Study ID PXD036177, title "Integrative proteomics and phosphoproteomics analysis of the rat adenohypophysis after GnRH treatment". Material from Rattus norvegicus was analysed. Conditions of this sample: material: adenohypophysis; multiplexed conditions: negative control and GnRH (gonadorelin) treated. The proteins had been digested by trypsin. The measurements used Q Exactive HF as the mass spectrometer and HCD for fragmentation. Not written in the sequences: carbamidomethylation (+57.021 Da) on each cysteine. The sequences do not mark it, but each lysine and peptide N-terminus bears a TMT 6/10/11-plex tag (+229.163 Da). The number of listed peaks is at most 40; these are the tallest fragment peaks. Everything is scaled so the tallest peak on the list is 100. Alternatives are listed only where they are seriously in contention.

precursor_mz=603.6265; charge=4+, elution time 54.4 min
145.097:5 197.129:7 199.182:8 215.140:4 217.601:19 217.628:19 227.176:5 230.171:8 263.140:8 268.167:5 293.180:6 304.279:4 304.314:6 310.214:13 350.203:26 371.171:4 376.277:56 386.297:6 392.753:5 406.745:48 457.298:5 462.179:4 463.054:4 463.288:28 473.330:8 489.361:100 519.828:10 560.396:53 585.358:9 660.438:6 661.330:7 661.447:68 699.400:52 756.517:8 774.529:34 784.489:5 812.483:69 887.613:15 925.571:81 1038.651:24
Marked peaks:
457.298  b2+ +NL
585.358  b3+ +Q
699.400  b4+ +N
812.483  b5+ +L
925.571  b6+ +L
1038.651  b7+ +I
784.489  a5+
230.171  tag ion
Likeliest peptide: NLQNLLILTAIKADRTR
P(correct): 0.90
Mods: only the fixed ones
Precursor error: -0.9 ppm
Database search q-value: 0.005
Species: Rattus norvegicus
Order not fixed by the main ion series: N1-L2, L8-R17